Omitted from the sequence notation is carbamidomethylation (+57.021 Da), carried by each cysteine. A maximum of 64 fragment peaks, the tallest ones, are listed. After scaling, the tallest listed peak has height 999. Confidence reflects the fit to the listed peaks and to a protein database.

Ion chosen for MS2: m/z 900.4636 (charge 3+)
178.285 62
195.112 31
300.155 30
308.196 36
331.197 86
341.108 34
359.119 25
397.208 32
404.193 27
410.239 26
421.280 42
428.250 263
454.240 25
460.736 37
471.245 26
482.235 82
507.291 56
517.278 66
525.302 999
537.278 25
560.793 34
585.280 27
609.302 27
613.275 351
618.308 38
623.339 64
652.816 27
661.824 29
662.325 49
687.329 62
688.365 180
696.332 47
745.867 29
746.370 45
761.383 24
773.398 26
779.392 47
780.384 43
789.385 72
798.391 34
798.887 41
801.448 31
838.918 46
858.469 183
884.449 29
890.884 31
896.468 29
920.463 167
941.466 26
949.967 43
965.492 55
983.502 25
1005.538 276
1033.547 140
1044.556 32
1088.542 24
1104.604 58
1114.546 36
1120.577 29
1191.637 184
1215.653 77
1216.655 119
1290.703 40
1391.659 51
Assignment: SSGHLMPPLLSDSSVSVFGLYPPPSK
Confidence: 0.99
PTMs: none
Formula: C123H191N29O37S
Error: +0.5 ppm
Share of listed intensity explained: 79%
Bond coverage: 18 of 25
From protein: Transmembrane protein 200A (TMEM200A, Q86VY9)
Protein positions: 238-263
Order taken from the database: S1-L5, P24-K26
Peak identities:
178.285 62 none
195.112 31 internal PP
300.155 30 none
308.196 36 internal PPL
331.197 86 y3
341.108 34 none
359.119 25 none
397.208 32 none
404.193 27 b8²⁺
410.239 26 y4-H2O
421.280 42 internal PPLL
428.250 263 y4
454.240 25 a5
460.736 37 b9²⁺
471.245 26 none
482.235 82 b5
507.291 56 y5-H2O
517.278 66 b10²⁺
525.302 999 y5
537.278 25 none
560.793 34 b11²⁺
585.280 27 a6
609.302 27 b12-H2O²⁺
613.275 351 b6
618.308 38 b12²⁺
623.339 64 internal PPLLSD
652.816 27 b13-H2O²⁺
661.824 29 b13²⁺
662.325 49 none
687.329 62 none
688.365 180 y6
696.332 47 b14-H2O²⁺
745.867 29 b15-H2O²⁺
746.370 45 b15-H2O²⁺ iso1
761.383 24 none
773.398 26 none
779.392 47 none
780.384 43 none
789.385 72 none
798.391 34 b16²⁺
798.887 41 b16²⁺ iso1
801.448 31 y7
838.918 46 b17-H2O²⁺
858.469 183 y8
884.449 29 none
890.884 31 none
896.468 29 none
920.463 167 b9
941.466 26 none
949.967 43 b19²⁺
965.492 55 none
983.502 25 none
1005.538 276 y9
1033.547 140 b10
1044.556 32 none
1088.542 24 none
1104.604 58 y10
1114.546 36 none
1120.577 29 b11
1191.637 184 y11
1215.653 77 none
1216.655 119 none
1290.703 40 y12
1391.659 51 b14-H2O

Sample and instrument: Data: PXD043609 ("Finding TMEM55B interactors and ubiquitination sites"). Sample: Homo sapiens. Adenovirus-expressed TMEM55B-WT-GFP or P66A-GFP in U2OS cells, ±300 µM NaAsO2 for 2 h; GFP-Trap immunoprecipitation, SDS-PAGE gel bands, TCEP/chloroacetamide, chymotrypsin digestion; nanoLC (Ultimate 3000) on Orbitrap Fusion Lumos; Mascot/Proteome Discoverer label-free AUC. Conditions of this sample: strain: U2OS; material: cells; genotype: overexpression of TMEM55B-GFP; extract: GFP immunoprecipitation, gel bands. The fragmentation method was HCD, and the measurements were made on Orbitrap Fusion Lumos.